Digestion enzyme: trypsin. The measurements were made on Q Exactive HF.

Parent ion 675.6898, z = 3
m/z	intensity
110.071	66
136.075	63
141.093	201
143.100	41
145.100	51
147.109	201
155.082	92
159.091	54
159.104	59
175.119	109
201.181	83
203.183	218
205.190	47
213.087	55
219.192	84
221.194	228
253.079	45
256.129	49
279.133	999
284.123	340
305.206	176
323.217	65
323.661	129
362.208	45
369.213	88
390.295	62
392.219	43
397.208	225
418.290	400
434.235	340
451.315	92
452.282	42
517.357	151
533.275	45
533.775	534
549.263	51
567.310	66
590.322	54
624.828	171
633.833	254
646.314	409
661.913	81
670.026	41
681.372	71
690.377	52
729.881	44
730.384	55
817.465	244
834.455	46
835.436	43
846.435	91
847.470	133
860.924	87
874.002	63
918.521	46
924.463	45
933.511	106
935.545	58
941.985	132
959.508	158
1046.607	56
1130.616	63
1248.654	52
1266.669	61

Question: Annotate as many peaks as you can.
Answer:
  175.12 y1
  434.24 y4
  549.26 y5
  646.31 y6
  323.66 y6^2+
  846.44 y8
  959.51 y9
  729.88 y13^2+
  452.28 b1
  567.31 b2
  362.21 b3^2+
  533.78 b6^2+
  590.32 b7^2+
  1266.67 b8
  633.83 b8^2+
  690.38 b9^2+
  835.44 b4-17
  933.51 b5-18
  1248.65 b8-18
  624.83 b8-18^2+
  681.37 b9-18^2+
  730.38 b10-17^2+

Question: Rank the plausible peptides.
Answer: [iTRAQ8plex]-FDREVDISIPDTTGR
Confidence: very strong